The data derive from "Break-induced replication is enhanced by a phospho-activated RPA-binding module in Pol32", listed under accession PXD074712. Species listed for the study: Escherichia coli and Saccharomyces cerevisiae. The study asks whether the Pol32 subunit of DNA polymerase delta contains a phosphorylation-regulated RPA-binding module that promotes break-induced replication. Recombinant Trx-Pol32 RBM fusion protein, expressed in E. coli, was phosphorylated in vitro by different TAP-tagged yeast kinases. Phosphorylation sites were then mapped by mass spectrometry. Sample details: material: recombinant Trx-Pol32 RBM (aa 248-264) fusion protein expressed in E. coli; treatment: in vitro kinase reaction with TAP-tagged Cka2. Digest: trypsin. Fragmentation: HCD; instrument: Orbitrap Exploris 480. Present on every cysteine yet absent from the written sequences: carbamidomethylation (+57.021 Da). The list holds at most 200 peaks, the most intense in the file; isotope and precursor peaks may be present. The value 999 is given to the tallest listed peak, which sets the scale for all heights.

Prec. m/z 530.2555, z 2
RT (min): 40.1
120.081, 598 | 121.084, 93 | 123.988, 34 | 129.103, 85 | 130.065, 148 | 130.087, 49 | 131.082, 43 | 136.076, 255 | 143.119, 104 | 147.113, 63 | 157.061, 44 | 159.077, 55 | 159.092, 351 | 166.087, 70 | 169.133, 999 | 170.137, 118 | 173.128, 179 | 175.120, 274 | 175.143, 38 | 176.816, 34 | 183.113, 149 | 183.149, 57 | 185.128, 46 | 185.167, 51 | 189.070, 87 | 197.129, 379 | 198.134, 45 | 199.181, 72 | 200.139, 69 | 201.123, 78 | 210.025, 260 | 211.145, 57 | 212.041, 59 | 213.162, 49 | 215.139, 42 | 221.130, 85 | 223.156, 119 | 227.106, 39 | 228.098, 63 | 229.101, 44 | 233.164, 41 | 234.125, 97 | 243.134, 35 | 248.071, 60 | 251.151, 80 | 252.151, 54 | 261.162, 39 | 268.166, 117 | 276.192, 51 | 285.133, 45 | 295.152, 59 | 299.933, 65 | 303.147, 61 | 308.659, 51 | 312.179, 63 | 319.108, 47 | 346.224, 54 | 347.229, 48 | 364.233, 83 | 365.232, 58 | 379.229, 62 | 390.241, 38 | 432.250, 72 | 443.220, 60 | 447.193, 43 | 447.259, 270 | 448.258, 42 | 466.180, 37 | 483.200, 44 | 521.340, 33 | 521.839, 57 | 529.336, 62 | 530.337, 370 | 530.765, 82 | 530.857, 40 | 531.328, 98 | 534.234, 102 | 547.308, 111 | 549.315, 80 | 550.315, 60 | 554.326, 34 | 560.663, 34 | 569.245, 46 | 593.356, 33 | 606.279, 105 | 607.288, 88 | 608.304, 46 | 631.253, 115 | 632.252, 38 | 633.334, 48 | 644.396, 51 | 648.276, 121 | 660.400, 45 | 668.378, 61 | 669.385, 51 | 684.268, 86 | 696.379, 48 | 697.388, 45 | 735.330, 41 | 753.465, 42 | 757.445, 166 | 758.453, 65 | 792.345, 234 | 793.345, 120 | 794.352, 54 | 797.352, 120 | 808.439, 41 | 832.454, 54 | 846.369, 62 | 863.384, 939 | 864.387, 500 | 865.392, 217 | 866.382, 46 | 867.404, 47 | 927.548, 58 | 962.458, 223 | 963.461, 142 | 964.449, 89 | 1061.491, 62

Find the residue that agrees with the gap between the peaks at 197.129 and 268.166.
Delta = 71.037; match: alanine (A) (residue mass 71.037).

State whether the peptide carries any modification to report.
None to report.

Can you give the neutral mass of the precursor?
With 1.00728 as the proton mass, (m/z − 1.00728) × 2 = 1058.496 Da.

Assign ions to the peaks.
y1: 175.120
y2: 312.179
y3: 443.220
y4: 606.279
y5: 735.330
y6: 792.345
y7: 863.384
y8: 962.458
b2: 197.129
b3: 268.166
y2-NH3: 295.152
y7-NH3: 846.369
a2: 169.133
immonium Y: 136.076
a2 13C: 170.137
b2 13C: 198.134
y6 13C: 793.345
y6 13C2: 794.352
y7 13C: 864.387
y7 13C2: 865.392
y8 13C: 963.461

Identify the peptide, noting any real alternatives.
PVAGEYMHR
Certainty: 0.99
Other contenders: none

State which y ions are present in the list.
y1, y2, y3, y4, y5, y6, y7 and y8.

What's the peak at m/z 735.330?
m/z: 735.330 | Ion: y5 | Description: the last 5 residues (EYMHR), charge 1+

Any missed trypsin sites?
The peptide contains none.

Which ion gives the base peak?
m/z 169.133 is assigned as a2, that is, the first 2 residues (PV), charge 1+, minus CO.